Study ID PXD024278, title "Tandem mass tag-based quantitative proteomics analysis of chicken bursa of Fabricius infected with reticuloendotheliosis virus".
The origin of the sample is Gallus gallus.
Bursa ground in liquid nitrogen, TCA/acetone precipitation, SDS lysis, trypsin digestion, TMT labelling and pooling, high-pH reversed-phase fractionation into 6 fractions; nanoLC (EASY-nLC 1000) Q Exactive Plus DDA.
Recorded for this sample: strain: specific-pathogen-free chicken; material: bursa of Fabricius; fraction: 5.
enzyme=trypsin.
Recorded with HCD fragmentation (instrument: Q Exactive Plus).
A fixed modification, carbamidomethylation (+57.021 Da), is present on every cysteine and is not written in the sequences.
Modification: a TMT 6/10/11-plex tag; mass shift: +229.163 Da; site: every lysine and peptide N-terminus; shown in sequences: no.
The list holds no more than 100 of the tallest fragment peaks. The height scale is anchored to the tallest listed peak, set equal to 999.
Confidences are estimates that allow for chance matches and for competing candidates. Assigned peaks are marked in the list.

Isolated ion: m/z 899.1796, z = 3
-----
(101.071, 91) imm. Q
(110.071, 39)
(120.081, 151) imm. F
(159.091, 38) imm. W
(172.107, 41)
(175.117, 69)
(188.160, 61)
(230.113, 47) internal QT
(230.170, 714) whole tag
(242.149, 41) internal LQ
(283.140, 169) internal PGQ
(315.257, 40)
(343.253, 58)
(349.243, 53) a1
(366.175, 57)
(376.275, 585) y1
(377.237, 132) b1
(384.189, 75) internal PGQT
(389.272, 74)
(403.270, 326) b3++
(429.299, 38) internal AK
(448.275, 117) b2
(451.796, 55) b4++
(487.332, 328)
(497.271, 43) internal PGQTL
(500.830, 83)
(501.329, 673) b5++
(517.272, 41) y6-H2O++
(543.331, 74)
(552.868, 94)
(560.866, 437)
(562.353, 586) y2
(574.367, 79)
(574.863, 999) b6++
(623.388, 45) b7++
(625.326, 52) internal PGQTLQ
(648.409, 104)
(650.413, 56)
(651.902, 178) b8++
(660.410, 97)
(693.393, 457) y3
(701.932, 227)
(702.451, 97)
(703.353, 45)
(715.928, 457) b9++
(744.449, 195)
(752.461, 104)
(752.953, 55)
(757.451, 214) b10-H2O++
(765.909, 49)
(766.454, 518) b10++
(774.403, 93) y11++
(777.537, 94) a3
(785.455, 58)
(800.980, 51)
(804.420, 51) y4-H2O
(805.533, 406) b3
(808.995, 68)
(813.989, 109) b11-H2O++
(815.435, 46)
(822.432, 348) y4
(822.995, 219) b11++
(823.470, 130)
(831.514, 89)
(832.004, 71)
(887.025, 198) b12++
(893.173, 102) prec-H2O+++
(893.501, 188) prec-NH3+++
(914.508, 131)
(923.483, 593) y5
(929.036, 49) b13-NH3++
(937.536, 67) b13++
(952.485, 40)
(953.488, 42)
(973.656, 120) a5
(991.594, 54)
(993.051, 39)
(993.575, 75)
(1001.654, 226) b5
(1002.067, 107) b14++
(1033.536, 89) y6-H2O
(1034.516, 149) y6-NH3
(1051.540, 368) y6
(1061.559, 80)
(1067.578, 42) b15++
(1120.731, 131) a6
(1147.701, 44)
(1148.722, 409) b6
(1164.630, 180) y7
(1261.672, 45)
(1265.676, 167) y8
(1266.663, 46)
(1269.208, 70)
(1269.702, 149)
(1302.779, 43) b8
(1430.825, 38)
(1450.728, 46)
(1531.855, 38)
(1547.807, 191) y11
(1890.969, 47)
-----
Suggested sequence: FAKPVFPGQTLQTEMWK
Confidence: 0.99
Competing matches: none
Modified residues: only the fixed ones | Elemental formula: C119[13C]12H202N25[15N]3O30S | Share of listed intensity explained: 74% | Backbone bonds with an ion: 16 of 16 | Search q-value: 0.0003 | Source protein: Peroxisomal multifunctional enzyme type 2 (HSD17B4, O42484) | Residues: 563-579 | Neutral mass: 2694.517 Da